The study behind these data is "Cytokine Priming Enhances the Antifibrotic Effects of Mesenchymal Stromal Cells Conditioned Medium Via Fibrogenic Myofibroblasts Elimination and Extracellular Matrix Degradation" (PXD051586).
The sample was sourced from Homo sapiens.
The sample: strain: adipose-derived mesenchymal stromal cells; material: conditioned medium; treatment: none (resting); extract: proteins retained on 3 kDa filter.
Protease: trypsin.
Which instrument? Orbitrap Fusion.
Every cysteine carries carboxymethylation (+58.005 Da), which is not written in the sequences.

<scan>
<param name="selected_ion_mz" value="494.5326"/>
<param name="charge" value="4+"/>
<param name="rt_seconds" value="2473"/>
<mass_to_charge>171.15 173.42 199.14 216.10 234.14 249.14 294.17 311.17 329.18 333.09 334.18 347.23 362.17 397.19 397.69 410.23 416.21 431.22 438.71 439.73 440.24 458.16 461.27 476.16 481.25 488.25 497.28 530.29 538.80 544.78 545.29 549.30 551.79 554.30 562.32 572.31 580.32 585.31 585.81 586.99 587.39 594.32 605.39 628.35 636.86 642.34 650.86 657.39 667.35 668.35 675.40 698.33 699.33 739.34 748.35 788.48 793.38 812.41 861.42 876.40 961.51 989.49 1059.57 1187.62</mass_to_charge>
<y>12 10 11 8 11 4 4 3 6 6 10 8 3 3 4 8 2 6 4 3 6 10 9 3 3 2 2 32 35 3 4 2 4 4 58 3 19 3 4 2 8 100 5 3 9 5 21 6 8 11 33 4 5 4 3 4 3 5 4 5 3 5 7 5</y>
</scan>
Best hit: VVLHRPNQDQILTNLSK
Match confidence: confident
Modified residues: none; Formula: C86H147N27O26; Calculated mass: 1974.1011 Da; Precursor error: +0.1 ppm; Intensity explained: 63%; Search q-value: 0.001; Protein match: Procollagen C-endopeptidase enhancer 1 (PCOLCE, Q15113); Position in protein: 418-434; Organism: Homo sapiens; Precursor neutral mass: 1974.101 Da; Cleavage: one end was not made by the enzyme
Labelled peaks:
- 594.32: b10 2+
- 562.32: y5
- 675.40: y6
- 530.29: b9 2+
- 650.86: b11 2+
- 580.32: y10 2+
- 171.15: a2
- 234.14: y2
- 199.14: b2
- 461.27: y4
- 216.10: int TN
- 347.23: y3
- 1059.57: b9
- 657.39: y6-H2O
- 329.18: int LTN
- 605.39: b5
- 1187.62: b10
- 642.34: b11-NH3 2+
- 545.29: y5-NH3
- 585.81: b10-NH3 2+
- 788.48: y7
- 294.17: int HR
- 585.31: b10-H2O 2+
- 311.17: int LTN-H2O
- 416.21: int TNLS